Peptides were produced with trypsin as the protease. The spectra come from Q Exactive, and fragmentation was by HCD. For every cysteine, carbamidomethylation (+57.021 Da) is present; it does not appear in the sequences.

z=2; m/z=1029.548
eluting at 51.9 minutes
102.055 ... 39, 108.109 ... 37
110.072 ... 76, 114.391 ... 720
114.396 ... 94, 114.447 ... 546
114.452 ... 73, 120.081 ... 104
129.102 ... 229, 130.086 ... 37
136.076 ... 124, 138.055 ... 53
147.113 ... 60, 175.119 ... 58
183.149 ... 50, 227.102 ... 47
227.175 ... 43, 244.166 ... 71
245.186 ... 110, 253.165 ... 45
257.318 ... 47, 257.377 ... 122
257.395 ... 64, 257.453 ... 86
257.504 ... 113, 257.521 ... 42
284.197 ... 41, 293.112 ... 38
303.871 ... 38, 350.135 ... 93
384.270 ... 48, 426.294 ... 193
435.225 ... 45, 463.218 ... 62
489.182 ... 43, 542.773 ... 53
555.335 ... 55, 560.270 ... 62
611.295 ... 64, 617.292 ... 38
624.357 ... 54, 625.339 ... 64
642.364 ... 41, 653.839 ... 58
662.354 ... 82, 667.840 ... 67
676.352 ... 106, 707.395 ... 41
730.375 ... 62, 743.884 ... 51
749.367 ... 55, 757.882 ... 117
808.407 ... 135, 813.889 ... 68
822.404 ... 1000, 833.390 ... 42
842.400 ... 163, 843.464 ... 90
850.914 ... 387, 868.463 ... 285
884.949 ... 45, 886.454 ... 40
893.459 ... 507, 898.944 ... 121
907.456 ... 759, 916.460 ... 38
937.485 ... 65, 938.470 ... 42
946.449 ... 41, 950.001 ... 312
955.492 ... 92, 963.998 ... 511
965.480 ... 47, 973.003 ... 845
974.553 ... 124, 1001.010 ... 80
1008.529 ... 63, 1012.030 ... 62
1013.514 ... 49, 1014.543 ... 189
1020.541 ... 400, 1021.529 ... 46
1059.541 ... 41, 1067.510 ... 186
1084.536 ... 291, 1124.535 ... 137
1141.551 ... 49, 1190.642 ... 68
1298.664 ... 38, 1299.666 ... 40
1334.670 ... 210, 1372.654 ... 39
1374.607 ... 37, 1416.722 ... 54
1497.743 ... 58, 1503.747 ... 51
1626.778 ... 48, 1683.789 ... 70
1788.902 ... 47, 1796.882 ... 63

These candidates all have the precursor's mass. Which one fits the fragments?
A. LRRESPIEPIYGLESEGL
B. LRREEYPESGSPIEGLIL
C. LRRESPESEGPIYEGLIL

LRRESPESEGPIYEGLIL, choice C. Matched b and y ion counts: 8 for A, 11 for B and 21 for C.

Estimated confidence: 0.99
Peak identities: y2 +IL 245.186, y6 707.395, y9 +GPI 974.553, y13 1416.722, y14 +S 1503.747, y16 +RE 1788.902, y17++ +R 973.003, b3 +LRR 426.294, b4 +E 555.335, b5 +S 642.364, b7 +PE 868.463, b8 +S 955.492, b9 +E 1084.536, b9++ 542.773, b10 +G 1141.551, b12++ +PI 676.352, b13++ +Y 757.882, b14++ +E 822.404, b15++ +G 850.914, b16++ +L 907.456, b17++ +I 963.998, y2-H2O 227.175, b2-NH3 253.165, b5-H2O 624.357, b5-NH3 625.339, b8-H2O 937.485, b8-NH3 938.470, b9-NH3 1067.510, b10-NH3 1124.535, b11-NH3++ 611.295, b12-NH3 1334.670, b12-NH3++ 667.840, b13-NH3 1497.743, b13-NH3++ 749.367, b14-NH3 1626.778, b14-NH3++ 813.889, b15-NH3 1683.789, b15-NH3++ 842.400, b16-NH3 1796.882, b16-NH3++ 898.944, parent-H2O++ 1020.541, int. PE 227.102, int. GLI 284.197, int. YE 293.112, int. YEG 350.135, int. IYEG 463.218, int. PIYEG 560.270, imm(E) 102.055, imm(Y) 136.076